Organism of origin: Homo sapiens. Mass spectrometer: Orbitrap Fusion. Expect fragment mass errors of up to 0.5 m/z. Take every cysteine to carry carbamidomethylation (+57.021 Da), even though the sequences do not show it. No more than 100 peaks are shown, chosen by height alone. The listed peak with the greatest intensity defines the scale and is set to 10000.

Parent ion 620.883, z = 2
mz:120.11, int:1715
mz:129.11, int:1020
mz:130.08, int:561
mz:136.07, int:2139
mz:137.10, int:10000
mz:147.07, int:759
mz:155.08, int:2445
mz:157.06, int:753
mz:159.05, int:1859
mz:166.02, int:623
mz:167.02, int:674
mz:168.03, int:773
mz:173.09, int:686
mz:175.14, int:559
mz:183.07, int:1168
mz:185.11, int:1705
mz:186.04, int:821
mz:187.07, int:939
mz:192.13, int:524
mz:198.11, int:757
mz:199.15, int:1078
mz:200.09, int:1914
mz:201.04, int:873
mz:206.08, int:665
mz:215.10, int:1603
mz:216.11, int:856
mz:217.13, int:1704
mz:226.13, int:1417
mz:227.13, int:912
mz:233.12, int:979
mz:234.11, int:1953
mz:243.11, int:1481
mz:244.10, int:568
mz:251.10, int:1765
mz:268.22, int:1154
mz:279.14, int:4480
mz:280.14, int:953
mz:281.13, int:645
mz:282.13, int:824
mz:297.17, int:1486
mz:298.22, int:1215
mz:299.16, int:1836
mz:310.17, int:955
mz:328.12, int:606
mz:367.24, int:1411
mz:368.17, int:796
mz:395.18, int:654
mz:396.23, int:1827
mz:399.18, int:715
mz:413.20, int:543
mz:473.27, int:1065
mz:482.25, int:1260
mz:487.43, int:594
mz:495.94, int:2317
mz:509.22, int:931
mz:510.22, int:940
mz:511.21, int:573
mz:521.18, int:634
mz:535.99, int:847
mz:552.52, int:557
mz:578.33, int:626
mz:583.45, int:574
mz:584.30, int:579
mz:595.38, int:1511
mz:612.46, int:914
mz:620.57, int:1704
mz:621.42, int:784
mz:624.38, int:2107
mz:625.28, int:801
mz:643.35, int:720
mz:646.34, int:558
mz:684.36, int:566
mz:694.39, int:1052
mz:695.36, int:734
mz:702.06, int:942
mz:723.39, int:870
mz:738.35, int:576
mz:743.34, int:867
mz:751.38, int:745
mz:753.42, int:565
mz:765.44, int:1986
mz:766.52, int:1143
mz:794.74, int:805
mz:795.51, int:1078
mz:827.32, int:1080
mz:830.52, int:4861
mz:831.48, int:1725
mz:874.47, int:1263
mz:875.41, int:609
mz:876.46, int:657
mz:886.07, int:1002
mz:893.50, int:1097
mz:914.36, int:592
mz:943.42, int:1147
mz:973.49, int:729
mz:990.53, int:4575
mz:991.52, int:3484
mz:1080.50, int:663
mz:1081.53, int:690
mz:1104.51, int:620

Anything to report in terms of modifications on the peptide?
Yes, report a heavy SILAC label on K1 and a heavy SILAC label on K11.

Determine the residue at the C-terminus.
Lysine, K.

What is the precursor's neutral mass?
Multiplying (m/z − 1.00728) by 2 gives a neutral mass of 1239.751 Da.

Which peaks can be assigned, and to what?
y1 +K(+8) = 155.08, y2 +L = 268.22, y3 +V = 367.24, y4 +D = 482.25, y5 +L = 595.38, y6 +V = 694.39, y7 +A = 765.44, y8 +Q = 893.50, y9 +P = 990.53, y9++ = 495.94, y10 +N = 1104.51, b2 +K(+8)N = 251.10, b6 = 646.34, b8 +LD = 874.47, y1-H2O = 137.10, y5-NH3 = 578.33, y8-NH3 = 876.46, b2-H2O = 233.12, b2-NH3 = 234.11, y7 M+1 = 766.52, y9 M+1 = 991.52

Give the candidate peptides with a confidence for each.
* K(+8)NPQAVLDVLK(+8)	confident

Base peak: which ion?
What appears at m/z 137.10 is y1-H2O, namely the last residue (K), charge 1+ after loss of water.

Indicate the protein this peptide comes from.
Serine/threonine-protein kinase PAK 2 (PAK2, Q13177), residues 118 to 128 (not unique: other genes encoding it, 1).

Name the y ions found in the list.
y1, y2, y3, y4, y5, y6, y7, y8, y9 and y10.

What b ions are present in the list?
b2, b6 and b8.